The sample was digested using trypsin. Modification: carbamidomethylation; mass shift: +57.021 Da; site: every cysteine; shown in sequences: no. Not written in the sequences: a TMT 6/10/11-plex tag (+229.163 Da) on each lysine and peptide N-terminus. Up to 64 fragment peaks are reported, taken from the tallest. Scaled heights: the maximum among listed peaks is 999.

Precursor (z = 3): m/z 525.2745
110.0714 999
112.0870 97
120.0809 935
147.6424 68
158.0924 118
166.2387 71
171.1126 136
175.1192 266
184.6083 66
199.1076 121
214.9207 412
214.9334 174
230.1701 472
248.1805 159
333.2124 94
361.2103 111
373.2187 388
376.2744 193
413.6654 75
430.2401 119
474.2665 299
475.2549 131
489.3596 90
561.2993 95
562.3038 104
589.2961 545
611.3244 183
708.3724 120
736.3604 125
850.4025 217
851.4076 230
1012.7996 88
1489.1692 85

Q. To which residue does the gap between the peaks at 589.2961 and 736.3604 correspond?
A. The observed gap, 147.0643, agrees with the residue mass of phenylalanine (F), 147.0684.

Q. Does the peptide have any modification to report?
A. Negative.

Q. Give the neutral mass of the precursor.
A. The expression (m/z − 1.00728) × 3 evaluates to 1572.802 Da.

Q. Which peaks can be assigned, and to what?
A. y1 +R at 175.1192, y3 +PT at 373.2187, y4 +T at 474.2665, y5 +H at 611.3244, b1 +M at 361.2103, b2 +N at 475.2549, b3 +N at 589.2961, b4 +F at 736.3604, b5 +N at 850.4025, y1-NH3 at 158.0924, a1 at 333.2124, a3 at 561.2993, a4 at 708.3724, internal TP-CO at 171.1126, internal TP at 199.1076, immonium H at 110.0714, immonium R-NH3 at 112.0870, immonium F at 120.0809, tag ion at 230.1701, b5 isotope at 851.4076

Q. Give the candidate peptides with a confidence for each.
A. MNNFNLHTPTR [99%]